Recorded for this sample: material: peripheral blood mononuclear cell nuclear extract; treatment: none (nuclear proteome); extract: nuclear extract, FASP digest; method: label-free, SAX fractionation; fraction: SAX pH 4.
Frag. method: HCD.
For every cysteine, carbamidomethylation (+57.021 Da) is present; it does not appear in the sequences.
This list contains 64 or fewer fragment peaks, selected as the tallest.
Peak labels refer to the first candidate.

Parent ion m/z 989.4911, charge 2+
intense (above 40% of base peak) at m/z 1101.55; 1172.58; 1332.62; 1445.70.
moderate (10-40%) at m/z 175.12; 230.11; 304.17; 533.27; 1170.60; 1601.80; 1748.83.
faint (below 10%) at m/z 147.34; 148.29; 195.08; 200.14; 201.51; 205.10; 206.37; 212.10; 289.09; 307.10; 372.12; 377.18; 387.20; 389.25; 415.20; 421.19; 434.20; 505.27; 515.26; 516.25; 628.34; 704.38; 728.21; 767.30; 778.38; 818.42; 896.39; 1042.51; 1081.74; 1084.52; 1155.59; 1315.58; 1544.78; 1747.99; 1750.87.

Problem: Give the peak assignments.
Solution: 175.12 y1; 421.19 y3; 704.38 y6; 818.42 y7; 1101.55 y9; 1172.58 y10; 1332.62 y11; 1445.70 y12; 1544.78 y13; 1601.80 y14; 230.11 b2; 377.18 b3; 434.20 b4; 533.27 b5; 1084.52 y9-NH3; 1315.58 y11-NH3; 212.10 b2-H2O; 515.26 b5-H2O; 516.25 b5-NH3; 628.34 b6-H2O; 205.10 int FG; 304.17 int FGV

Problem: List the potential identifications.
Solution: TQFGVLCAPWNGLLMDR
Confidence: very high, 99%

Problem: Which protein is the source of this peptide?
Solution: Equilibrative nucleobase transporter 1 (SLC43A3, Q8NBI5), residues 325 to 341.

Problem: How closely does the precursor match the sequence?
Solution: Theoretical m/z 989.4873; mass error +3.8 ppm.

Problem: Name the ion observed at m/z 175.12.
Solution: m/z 175.12 is labelled y1, which refers to the last residue (R), charge 1+.